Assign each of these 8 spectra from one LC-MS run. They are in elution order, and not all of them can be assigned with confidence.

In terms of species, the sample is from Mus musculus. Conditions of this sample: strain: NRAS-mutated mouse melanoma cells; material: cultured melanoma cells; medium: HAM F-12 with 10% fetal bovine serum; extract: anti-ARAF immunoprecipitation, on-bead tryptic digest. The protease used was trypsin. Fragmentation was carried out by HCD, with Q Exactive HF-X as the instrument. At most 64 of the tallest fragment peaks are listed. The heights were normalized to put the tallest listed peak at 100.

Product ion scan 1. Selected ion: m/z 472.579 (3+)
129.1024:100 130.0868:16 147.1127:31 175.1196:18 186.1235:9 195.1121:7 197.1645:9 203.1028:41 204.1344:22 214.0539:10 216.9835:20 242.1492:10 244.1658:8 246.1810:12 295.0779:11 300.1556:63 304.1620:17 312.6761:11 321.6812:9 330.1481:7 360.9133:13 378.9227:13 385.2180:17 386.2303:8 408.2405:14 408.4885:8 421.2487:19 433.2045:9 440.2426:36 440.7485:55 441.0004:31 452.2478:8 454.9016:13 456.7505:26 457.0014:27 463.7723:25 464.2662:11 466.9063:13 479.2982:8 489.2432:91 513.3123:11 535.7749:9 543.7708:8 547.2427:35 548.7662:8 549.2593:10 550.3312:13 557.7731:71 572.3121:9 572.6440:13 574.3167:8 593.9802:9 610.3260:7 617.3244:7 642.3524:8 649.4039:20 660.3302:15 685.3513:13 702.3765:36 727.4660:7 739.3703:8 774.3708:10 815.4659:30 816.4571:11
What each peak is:
175.1196 → y1
304.1620 → y2
312.6761 → b5-H2O 2+
321.6812 → b5 2+
385.2180 → b3
433.2045 → y3
466.9063 → parent-NH3 3+
513.3123 → b4
547.2427 → y4
642.3524 → b5
660.3302 → y5
739.3703 → b6-NH3
774.3708 → y6
Likeliest peptide: RLDKENLNEER, high, 90%
Mods: none | Formula: C57H98N20O22 | Calculated monoisotopic mass: 1414.7165 Da | Share of listed intensity explained: 14% | Precursor neutral mass: 1414.715 Da

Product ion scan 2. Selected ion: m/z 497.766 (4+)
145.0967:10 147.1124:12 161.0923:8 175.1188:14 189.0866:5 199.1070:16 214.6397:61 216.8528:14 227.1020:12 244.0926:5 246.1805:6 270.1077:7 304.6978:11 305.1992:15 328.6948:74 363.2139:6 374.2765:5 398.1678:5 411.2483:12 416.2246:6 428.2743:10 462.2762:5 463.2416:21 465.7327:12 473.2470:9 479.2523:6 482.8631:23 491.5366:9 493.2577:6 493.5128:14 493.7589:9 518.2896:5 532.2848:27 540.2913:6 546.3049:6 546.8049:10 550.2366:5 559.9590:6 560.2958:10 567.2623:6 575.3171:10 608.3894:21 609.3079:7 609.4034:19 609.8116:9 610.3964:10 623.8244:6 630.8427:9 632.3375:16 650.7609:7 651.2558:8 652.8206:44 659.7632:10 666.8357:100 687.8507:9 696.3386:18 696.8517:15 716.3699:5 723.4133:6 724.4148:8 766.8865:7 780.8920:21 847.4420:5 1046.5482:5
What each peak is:
175.1188 → y1
199.1070 → internal-EP-CO
214.6397 → y3 2+
227.1020 → internal-EP
270.1077 → internal-PGD
328.6948 → y5 2+
411.2483 → y3-NH3
428.2743 → y3
463.2416 → y8 2+
493.2577 → parent-H2O 4+
493.5128 → parent-NH3 4+
493.7589 → parent-NH3 4+ 13C
532.2848 → b10 2+
540.2913 → y4-NH3
559.9590 → y15 3+
560.2958 → y15 3+ 13C
666.8357 → b13 2+
716.3699 → b14 2+
780.8920 → b15 2+
Likeliest peptide: GPRPIREAGEPGDVEPRR, high, 90%
Mods: none | Formula: C83H138N30O27 | Calculated monoisotopic mass: 1987.0348 Da | Share of listed intensity explained: 49% | Precursor neutral mass: 1987.035 Da

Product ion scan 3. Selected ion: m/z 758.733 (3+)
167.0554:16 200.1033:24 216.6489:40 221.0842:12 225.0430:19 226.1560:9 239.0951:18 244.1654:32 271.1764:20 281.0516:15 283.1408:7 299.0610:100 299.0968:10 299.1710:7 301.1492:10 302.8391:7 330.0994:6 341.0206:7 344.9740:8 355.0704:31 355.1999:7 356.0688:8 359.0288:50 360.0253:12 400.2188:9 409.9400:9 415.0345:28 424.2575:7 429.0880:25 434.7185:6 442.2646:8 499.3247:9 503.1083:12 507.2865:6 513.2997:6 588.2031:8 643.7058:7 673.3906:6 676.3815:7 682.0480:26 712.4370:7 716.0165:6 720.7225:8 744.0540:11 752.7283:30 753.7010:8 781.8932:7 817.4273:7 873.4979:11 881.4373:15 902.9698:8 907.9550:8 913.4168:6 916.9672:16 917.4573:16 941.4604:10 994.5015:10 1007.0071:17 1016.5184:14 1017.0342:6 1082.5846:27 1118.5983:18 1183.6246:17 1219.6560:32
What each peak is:
226.1560 → y2-H2O
244.1654 → y2
424.2575 → y4-H2O
434.7185 → b7 2+
442.2646 → y4
507.2865 → y10 2+
513.2997 → y5
643.7058 → y18 3+
682.0480 → y19 3+
712.4370 → y7
752.7283 → parent-H2O 3+
881.4373 → b16 2+
907.9550 → b17-H2O 2+
916.9672 → b17 2+
1007.0071 → b19-H2O 2+
Likeliest peptide: DDDRIPRPQPAATEAKAPTPK, high, 90%
Mods: none | Formula: C97H160N30O33 | Calculated monoisotopic mass: 2273.1764 Da | Share of listed intensity explained: 21% | Precursor neutral mass: 2273.177 Da
Likely co-fragmented peptide: AGAVTSSASLSSPALAK, charge 2, m/z 759.41; its peaks: b3 200.1033, b4 299.1710, b5 400.2188, y5 499.3247, y7 673.3906, y13 1219.6560

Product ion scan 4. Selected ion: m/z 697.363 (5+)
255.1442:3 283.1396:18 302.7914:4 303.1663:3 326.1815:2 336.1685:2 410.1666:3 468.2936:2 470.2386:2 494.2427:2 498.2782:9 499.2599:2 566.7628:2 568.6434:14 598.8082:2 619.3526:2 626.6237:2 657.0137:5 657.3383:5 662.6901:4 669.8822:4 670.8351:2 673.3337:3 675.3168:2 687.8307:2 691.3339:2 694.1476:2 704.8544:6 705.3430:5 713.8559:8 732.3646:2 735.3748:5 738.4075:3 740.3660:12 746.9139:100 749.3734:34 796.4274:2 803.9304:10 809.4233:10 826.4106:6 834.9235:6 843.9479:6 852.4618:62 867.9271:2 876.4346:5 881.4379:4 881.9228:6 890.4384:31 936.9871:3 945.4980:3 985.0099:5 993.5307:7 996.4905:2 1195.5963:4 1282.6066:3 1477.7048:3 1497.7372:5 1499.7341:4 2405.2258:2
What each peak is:
255.1442 → y2-NH3
283.1396 → internal-QPG
303.1663 → b3
468.2936 → y4
498.2782 → y15 3+
568.6434 → y17 3+
619.3526 → y12 2+
662.6901 → y20 3+
669.8822 → y13 2+
704.8544 → b15-H2O 2+
705.3430 → b15-NH3 2+
713.8559 → b15 2+
738.4075 → y15-NH3 2+
740.3660 → b16-H2O 2+
746.9139 → y15 2+
749.3734 → b16 2+
803.9304 → y16 2+
826.4106 → b18 2+
843.9479 → y17-NH3 2+
852.4618 → y17 2+
881.4379 → b19-H2O 2+
881.9228 → b19-NH3 2+
890.4384 → b19 2+
985.0099 → y20-NH3 2+
993.5307 → y20 2+
1497.7372 → b16
1499.7341 → b32-NH3 2+
Likeliest peptide: SKSPGVRQPGSNSGSAPGQPNPGTARPTLSSGPVPR, high, 90%
Mods: none | Formula: C145H240N50O50 | Calculated monoisotopic mass: 3481.7774 Da | Share of listed intensity explained: 79% | Precursor neutral mass: 3481.779 Da

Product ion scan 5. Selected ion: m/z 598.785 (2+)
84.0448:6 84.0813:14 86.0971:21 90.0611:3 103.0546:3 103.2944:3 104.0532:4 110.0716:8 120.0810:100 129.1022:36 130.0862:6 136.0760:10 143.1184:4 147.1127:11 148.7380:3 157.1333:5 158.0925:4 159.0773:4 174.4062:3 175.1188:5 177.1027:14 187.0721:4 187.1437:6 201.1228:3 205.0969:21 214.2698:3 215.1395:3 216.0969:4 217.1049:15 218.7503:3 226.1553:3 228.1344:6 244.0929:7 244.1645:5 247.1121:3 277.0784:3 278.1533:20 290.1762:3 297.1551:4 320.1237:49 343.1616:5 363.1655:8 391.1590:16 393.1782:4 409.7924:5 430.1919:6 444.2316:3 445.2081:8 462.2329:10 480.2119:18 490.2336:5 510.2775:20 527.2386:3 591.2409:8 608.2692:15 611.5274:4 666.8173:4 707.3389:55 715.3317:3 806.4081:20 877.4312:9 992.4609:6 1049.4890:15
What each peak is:
84.0448 → imm Q-NH3
84.0813 → imm K-NH3
104.0532 → imm M
120.0810 → imm F
129.1022 → y1-H2O
130.0862 → y1-NH3
147.1127 → y1
159.0773 → internal-DA-CO
177.1027 → a2
187.0721 → internal-DA
205.0969 → b2
216.0969 → internal-QS
228.1344 → internal-VQ
244.0929 → internal-GDA
278.1533 → y2
320.1237 → b3
343.1616 → internal-GDAV
363.1655 → a4
391.1590 → b4
393.1782 → y3
430.1919 → internal-VQSD
462.2329 → a5
480.2119 → y4
490.2336 → b5
591.2409 → y5-NH3
608.2692 → y5
707.3389 → y6
806.4081 → y7
992.4609 → y9
1049.4890 → y10
Likeliest peptide: FGDAVVQSDMK, very high, 99%
Mods: none | Formula: C51H81N13O18S | Calculated monoisotopic mass: 1195.5543 Da | Share of listed intensity explained: 73% | Precursor neutral mass: 1195.555 Da

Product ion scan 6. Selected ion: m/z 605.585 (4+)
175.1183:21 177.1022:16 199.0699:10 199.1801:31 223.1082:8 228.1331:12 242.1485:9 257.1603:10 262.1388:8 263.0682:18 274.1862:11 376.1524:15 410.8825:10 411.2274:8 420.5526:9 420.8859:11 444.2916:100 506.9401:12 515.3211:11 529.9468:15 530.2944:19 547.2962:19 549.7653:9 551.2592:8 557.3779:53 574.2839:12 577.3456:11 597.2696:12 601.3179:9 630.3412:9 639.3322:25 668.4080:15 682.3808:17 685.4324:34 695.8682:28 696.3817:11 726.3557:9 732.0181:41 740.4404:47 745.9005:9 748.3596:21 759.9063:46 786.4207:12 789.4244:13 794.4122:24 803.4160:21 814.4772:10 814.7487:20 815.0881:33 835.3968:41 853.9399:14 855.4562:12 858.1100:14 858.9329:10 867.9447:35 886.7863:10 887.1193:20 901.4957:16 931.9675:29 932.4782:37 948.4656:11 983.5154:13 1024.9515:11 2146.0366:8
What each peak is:
175.1183 → y1
242.1485 → internal-LQ
257.1603 → y2-NH3
274.1862 → y2
444.2916 → y4
506.9401 → b14 3+
547.2962 → b10 2+
557.3779 → y5
601.3179 → parent-NH3 4+
630.3412 → b12-H2O 2+
639.3322 → b12 2+
668.4080 → y6-NH3
685.4324 → y6
695.8682 → b13 2+
759.9063 → b14 2+
794.4122 → b15-H2O 2+
803.4160 → b15 2+
814.4772 → y7
858.9329 → b16-H2O 2+
867.9447 → b16 2+
901.4957 → y8
931.9675 → b17 2+
Likeliest peptide: DSAGLRIRSHPSLQSEQIGIVR, high, 90%
Mods: none | Formula: C102H175N35O33 | Calculated monoisotopic mass: 2418.3092 Da | Share of listed intensity explained: 45% | Precursor neutral mass: 2418.311 Da

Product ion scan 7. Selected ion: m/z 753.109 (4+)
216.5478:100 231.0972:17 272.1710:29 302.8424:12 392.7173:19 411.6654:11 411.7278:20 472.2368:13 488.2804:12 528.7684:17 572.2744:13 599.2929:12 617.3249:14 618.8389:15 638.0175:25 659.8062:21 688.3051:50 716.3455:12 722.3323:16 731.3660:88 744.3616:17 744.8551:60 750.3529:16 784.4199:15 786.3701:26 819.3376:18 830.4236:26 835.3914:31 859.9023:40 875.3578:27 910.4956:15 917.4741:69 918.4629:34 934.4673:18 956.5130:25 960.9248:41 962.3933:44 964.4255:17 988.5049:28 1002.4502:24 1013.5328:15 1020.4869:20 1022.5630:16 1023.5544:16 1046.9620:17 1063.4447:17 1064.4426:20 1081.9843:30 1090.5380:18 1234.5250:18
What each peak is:
231.0972 → internal-TE
472.2368 → b8 2+
488.2804 → y5
528.7684 → b9 2+
617.3249 → y6
659.8062 → b11 2+
688.3051 → b12 2+
731.3660 → y7
744.8551 → b13 2+
786.3701 → b14-H2O 2+
830.4236 → y8
859.9023 → b15 2+
917.4741 → y9
960.9248 → b17 2+
988.5049 → y10
1002.4502 → b18-H2O 2+
1046.9620 → b19 2+
1081.9843 → b20-NH3 2+
Likeliest peptide: RRTDEDAVLM(+15.99)DGLTESDTASVNENGLGK, high, 90%
Mods: oxidation on M10 | Formula: C120H201N37O51S | Calculated monoisotopic mass: 3008.3993 Da | Share of listed intensity explained: 46% | Precursor neutral mass: 3008.407 Da

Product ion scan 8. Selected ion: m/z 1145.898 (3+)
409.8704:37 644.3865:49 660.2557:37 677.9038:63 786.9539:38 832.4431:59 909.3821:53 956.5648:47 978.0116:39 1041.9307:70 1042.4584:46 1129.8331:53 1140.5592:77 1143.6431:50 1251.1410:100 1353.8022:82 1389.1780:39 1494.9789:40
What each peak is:
644.3865 → y6
660.2557 → b5
1041.9307 → b17 2+
1353.8022 → y13
Likeliest peptide: WDKDDFESEEEDVKTTQPIQSVGKPSSIIK, low, 60%
Precursor neutral mass: 3434.672 Da